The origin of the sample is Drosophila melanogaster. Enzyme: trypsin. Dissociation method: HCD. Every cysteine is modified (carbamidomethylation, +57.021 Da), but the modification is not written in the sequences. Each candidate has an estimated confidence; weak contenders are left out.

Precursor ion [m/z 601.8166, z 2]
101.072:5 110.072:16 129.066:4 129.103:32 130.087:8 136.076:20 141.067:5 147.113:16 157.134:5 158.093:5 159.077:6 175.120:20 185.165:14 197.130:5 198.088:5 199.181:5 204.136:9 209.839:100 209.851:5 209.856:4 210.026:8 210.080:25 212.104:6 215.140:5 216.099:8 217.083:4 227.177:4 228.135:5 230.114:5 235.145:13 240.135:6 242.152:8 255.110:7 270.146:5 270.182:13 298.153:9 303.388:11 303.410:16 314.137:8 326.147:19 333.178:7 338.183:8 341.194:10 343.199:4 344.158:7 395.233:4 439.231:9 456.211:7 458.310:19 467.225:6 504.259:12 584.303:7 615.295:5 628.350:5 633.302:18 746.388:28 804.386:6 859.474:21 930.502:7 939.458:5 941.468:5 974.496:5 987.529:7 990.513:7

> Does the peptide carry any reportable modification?
The answer is no.

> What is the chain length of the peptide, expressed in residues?
A total of 12 residues.

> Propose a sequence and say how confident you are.
GGTGAIIEYHGK
Conf.: 99%
Alternatives: -

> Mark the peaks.
y1 147.113, y2 204.136, y3 341.194, y4 504.259, y5 633.302, y6 746.388, y7 859.474, y8 930.502, y9 987.529, b3 216.099, b5 344.158, y1-H2O 129.103, y1-NH3 130.087, y5-H2O 615.295, b3-H2O 198.088, b4-H2O 255.110, b5-H2O 326.147, b6-H2O 439.231, internal TGA-H2O 212.104, internal TGA 230.114, internal GAI 242.152, internal TGAI 343.199, immonium H 110.072, immonium Y 136.076

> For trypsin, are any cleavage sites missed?
None were missed.

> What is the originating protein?
Aconitate hydratase, mitochondrial (mAcon1, Q9VIE8), residues 266 to 277.

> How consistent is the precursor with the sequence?
By calculation the m/z is 601.8118, which means an error of +7.9 ppm.

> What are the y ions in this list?
y1, y2, y3, y4, y5, y6, y7, y8 and y9.